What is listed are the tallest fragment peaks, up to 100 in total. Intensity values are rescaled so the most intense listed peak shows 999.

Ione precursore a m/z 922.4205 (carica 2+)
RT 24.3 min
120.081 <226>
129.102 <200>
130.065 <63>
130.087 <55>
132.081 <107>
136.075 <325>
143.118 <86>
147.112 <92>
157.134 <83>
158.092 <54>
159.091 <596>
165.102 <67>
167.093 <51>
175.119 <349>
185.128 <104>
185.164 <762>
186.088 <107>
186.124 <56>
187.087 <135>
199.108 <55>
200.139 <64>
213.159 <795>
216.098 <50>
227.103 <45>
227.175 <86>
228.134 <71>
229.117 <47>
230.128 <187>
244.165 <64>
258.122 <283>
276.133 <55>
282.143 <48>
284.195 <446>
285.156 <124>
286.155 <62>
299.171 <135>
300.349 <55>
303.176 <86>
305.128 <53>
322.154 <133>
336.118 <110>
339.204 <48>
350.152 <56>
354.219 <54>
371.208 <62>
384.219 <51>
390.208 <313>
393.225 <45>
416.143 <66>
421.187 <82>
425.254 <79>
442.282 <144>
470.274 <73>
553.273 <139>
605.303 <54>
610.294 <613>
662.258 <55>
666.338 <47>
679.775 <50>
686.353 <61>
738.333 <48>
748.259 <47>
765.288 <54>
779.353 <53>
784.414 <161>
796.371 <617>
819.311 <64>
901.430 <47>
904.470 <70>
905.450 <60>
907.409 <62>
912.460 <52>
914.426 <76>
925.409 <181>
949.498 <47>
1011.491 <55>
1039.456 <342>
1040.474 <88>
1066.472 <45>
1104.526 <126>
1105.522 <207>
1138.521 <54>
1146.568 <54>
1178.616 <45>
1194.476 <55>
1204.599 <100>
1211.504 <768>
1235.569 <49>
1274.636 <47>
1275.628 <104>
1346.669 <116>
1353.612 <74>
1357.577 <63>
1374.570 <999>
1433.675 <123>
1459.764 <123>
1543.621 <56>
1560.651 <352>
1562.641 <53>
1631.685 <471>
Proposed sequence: VIAWYD(cam)NEWGYSQR
Confidence: 0.90
Not ruled out: none
Mods: carbamidomethylation on D6 | Precursor error: -3.3 ppm | Share of listed intensity explained: 66% | Bonds covered: 12 of 13 | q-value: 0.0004
Interpreted peaks: immonium Y (136.075) | int IA-CO (157.134) | y1-NH3+ (158.092) | immonium W (159.091) | y1+ (175.119) | int IA (185.128) | a2+ (185.164) | b2+ (213.159) | int SQ (216.098) | int AW-CO (230.128) | int AW (258.122) | b3+ (284.195) | y2+ (303.176) | int WY-CO (322.154) | int YD(cam) (336.118) | int WY (350.152) | int IAW (371.208) | y3+ (390.208) | int D(cam)NE (416.143) | int AWY (421.187) | a4+ (442.282) | b4+ (470.274) | y4+ (553.273) | y5+ (610.294) | y6+ (796.371) | y7-H2O+ (907.409) | y7+ (925.409) | y8+ (1039.456) | y9-NH3+ (1194.476) | y9+ (1211.504) | y10+ (1374.570) | y11-NH3+ (1543.621) | y11+ (1560.651) | y12+ (1631.685)

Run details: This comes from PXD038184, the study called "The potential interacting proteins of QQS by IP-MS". Origin (species): Arabidopsis thaliana. Experimental condition: material: anthers; time: flower stage 12-15; extract: immunoprecipitate. Proteins were digested with trypsin. For these measurements the instrument was LTQ and fragmentation was done by HCD.